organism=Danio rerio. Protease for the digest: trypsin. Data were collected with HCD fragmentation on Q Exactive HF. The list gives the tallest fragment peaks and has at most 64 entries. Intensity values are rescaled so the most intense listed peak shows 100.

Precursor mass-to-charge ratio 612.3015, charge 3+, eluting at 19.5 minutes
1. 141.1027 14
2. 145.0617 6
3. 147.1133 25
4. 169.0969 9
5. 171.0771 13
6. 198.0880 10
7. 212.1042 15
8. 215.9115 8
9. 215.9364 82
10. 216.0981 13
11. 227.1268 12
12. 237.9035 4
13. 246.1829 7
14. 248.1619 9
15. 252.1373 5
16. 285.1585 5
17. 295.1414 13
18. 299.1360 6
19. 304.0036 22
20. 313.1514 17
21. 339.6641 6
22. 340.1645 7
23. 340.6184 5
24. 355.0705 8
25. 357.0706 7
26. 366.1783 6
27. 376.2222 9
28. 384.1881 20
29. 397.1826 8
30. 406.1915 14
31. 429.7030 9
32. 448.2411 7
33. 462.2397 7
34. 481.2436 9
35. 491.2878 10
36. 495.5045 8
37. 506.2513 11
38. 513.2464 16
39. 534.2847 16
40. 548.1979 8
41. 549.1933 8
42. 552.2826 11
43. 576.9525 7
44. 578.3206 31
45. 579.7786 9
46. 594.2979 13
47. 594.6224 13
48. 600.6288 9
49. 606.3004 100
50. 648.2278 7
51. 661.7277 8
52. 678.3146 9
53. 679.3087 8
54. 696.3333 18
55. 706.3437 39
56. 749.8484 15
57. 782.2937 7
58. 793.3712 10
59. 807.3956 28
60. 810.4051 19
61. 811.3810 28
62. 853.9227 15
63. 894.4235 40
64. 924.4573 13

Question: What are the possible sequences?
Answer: QSSARPNSLSTGDSAGATK
Match confidence: 99%

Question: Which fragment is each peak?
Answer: 147.1133: y1; 198.0880: b2-H2O; 212.1042: internal-PN; 216.0981: b2; 248.1619: y2; 299.1360: internal-PNS; 376.2222: y4; 406.1915: b8-NH3++; 462.2397: b9-H2O++; 506.2513: b10-NH3++; 513.2464: b5-NH3; 534.2847: y6; 606.3004: precursor-H2O+++; 706.3437: y8; 749.8484: b16-H2O++; 807.3956: y9; 810.4051: y17++; 811.3810: b8-NH3; 853.9227: y18++; 894.4235: y10; 924.4573: b9-NH3

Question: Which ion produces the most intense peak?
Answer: m/z 606.3004 is due to precursor-H2O+++, that is, the whole peptide after loss of water.